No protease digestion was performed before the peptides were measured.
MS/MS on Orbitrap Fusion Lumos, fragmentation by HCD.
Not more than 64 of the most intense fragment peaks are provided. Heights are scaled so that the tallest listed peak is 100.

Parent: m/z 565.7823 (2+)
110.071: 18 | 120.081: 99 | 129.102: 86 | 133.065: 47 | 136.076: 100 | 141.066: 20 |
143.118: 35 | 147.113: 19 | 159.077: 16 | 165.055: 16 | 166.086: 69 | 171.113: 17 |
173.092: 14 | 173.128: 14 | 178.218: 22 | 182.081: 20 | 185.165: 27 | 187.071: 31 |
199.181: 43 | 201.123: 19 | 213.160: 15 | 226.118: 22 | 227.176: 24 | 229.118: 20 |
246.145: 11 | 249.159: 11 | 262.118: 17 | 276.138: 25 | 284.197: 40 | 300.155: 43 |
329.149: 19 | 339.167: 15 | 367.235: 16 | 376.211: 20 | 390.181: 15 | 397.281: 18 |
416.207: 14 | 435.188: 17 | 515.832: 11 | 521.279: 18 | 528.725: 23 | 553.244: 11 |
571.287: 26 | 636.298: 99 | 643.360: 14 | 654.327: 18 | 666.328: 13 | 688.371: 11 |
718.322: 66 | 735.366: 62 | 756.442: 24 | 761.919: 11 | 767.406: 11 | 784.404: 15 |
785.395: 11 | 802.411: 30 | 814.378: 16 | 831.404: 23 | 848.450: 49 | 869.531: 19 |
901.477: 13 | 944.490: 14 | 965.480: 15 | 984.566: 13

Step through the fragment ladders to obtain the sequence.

In neutral form, the 2+ precursor at m/z 565.7823 has a mass of 1129.550 Da.

Beginning at water plus a proton (19.018), read the y ions from the C-terminus:
y1 166.086: +147.068 = F
y2 329.149: +163.063 = Y
y4 571.287: +242.138 = a mass that would fit E + L/I, or K + N
y5 718.322: +147.035 = M(+15.99)
y6 831.404: +113.082 = L/I
y7 944.490: +113.086 = L/I
Remaining mass between the last y ion and MH+: 186.07 = a mass that would fit W, or A + D, or E + G

b fragments, read from the N-terminus, starting with one proton (1.007):
b(n) 187.071: +186.064 = a mass that would fit W, or A + D, or E + G
b(n) 300.155: +113.084 = L/I
b(n) 688.371: +388.216 = a gap of unknown composition
b(n) 802.411: +114.040 = N
b(n) 965.480: +163.069 = Y
From the last b ion to the whole peptide (MH+ - H2O): 147.07 = F

b 688.371 plus y 571.287 differs from the neutral mass plus two protons by 128.09 = K

Sequence with mass gaps: <gap 186.064>LLM[Oxidation]KNYF. L is written for L/I.

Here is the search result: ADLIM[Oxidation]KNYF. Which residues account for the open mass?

- AD: calculated 186.064, observed 186.064
Its calculated mass is 1129.548 Da, and the precursor gives 1129.550.

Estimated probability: 99%
Peak assignments:
| m/z | ion |
|---|---|
| 120.08 | imm F |
| 136.08 | imm Y |
| 159.08 | a2 |
| 166.09 | y1 |
| 187.07 | b2 |
| 300.16 | b3 |
| 329.15 | y2 |
| 390.18 | internal M[Oxidation]KN |
| 416.21 | y6++ |
| 553.24 | internal M[Oxidation]KNY |
| 571.29 | y4 |
| 654.33 | y5-CH4SO |
| 688.37 | b6 |
| 718.32 | y5 |
| 767.41 | y6-CH4SO |
| 784.40 | b7-H2O |
| 802.41 | b7 |
| 814.38 | y6-NH3 |
| 831.40 | y6 |
| 901.48 | b8-CH4SO |
| 944.49 | y7 |
| 965.48 | b8 |